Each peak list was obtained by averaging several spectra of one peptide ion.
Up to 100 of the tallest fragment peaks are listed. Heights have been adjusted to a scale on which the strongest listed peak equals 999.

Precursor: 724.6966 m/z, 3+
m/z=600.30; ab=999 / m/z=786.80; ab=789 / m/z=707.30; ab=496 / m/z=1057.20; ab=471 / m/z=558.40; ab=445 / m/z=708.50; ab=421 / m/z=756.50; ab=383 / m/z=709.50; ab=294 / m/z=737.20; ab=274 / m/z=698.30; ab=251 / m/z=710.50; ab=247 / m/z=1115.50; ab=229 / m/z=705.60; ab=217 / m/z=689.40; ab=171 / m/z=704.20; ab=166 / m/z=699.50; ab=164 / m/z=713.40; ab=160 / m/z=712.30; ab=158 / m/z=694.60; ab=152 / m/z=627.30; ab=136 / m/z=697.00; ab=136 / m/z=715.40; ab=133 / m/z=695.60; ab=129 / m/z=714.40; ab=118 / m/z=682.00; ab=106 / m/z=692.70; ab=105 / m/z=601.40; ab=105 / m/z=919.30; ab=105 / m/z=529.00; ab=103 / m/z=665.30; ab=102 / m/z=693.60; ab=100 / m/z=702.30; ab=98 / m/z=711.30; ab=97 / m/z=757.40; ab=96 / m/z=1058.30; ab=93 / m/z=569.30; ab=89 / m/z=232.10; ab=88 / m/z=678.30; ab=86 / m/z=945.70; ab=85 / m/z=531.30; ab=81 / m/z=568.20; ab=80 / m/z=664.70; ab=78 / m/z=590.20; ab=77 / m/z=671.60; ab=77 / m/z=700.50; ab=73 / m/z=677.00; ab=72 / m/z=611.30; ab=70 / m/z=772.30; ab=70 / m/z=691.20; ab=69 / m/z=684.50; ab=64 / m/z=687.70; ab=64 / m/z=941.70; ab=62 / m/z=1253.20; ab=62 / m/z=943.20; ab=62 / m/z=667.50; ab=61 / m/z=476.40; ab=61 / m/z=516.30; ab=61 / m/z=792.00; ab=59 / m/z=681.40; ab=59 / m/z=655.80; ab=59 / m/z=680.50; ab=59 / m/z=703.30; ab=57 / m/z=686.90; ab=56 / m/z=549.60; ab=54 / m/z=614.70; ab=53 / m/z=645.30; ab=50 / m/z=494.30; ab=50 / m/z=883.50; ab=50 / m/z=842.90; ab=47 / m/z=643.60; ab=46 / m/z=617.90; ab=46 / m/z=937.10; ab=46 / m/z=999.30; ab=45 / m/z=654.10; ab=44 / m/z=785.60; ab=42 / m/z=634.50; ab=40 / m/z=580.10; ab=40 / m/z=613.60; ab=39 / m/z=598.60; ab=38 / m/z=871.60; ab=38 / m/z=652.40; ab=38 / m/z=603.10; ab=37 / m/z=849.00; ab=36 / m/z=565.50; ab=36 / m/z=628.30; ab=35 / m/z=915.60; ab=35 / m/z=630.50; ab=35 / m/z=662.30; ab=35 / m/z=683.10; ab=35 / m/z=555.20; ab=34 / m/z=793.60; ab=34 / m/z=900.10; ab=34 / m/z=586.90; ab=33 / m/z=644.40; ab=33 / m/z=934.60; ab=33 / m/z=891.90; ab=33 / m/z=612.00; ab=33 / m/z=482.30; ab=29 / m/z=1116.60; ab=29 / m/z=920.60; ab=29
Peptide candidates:
1. M(ox)AQENPGVDVPVYGVPINTR [almost certain, 99%]
Formula: C94H150N26O31S
Theoretical neutral mass: 2171.0681 Da
Backbone bonds with an ion: 8 of 19
From protein: CDP-diacylglycerol--serine O-phosphatidyltransferase PssA (pssA, P23830)
Fragment ions: 529.00 = b10²⁺, 558.40 = y10²⁺, 590.20 = b5, 600.30 = y5, 601.40 = y5 iso1, 627.30 = b12²⁺, 665.30 = y12²⁺, 681.40 = y6-H2O, 737.20 = b14²⁺, 756.50 = y7, 757.40 = y7 iso1, 786.80 = b15²⁺, 792.00 = y15²⁺, 849.00 = y16²⁺, 919.30 = y8, 1057.20 = b10, 1058.30 = b10 iso1, 1115.50 = y10, 1116.60 = y10 iso1

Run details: Species: Escherichia coli. Fragmentation = CID. Fragment tolerance: 0.5 m/z.